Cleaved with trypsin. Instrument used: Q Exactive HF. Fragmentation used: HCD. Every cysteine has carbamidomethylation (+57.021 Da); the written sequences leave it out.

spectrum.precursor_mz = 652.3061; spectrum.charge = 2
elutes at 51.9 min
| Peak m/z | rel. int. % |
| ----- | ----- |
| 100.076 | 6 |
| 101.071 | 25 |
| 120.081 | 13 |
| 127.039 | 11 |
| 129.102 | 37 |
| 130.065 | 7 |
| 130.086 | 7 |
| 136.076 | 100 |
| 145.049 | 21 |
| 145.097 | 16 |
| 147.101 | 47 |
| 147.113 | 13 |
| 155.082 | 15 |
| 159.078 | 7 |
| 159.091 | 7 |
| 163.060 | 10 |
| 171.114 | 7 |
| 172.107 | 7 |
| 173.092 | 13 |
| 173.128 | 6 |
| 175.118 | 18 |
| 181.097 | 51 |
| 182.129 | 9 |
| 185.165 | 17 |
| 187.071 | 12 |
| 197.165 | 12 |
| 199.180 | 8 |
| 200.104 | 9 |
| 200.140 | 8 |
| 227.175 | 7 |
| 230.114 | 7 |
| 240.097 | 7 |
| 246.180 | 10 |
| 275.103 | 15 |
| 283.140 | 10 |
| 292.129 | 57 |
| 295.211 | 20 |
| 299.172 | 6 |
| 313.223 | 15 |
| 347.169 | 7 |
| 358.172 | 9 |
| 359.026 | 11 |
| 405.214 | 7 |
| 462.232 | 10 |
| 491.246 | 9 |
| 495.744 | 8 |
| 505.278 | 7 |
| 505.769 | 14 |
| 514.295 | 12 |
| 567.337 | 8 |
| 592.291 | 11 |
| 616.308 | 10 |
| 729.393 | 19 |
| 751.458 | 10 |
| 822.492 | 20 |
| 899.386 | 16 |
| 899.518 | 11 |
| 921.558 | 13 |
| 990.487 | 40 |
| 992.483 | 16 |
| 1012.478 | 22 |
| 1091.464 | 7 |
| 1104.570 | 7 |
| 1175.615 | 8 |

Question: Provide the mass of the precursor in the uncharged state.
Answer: (m/z − 1.00728) × 2 = 1302.598 Da.

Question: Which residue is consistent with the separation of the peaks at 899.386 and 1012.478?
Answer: Difference 113.092, in line with leucine or isoleucine (L/I) (residue mass 113.084).

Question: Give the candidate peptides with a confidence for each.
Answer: YQIFCTGEASK
Probability: 0.99

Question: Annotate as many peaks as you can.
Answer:
- 101.07: immonium Q
- 120.08: immonium F
- 129.10: y1-H2O
- 130.09: y1-NH3
- 136.08: immonium Y
- 147.11: y1
- 275.10: b2-NH3
- 292.13: b2
- 405.21: b3
- 491.25: y5
- 592.29: y6
- 899.39: y8
- 1012.48: y9

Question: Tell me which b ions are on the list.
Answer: b2 and b3.

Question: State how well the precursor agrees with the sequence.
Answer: That is an error of +4.8 ppm, since the calculated m/z is 652.3030.

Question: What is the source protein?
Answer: PAS domain-containing protein (CHLRE_09g399663v5, A0A2K3DEV4), residues 479 to 489; the same sequence is also encoded elsewhere (other genes: 5).

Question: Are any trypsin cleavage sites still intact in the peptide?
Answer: No, none.